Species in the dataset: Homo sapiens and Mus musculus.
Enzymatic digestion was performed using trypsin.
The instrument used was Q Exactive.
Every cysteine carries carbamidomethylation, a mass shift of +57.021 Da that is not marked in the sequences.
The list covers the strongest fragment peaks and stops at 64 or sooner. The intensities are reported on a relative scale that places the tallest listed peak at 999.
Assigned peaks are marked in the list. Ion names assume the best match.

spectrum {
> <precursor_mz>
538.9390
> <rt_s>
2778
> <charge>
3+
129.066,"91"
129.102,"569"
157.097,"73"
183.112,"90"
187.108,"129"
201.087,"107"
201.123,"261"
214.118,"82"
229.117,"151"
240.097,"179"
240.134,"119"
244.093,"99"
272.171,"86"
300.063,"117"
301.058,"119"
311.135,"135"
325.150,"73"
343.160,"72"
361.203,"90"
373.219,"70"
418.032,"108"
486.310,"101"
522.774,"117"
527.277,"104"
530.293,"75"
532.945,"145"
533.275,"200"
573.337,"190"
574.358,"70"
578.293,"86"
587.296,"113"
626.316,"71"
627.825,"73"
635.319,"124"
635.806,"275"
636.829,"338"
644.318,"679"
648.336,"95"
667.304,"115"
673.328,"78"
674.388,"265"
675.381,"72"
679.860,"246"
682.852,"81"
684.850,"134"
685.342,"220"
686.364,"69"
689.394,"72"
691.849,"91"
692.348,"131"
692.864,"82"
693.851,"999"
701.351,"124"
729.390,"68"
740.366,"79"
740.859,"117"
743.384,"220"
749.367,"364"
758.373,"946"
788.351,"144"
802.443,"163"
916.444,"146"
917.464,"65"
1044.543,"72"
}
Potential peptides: unknown
Neutral mass: 1613.795 Da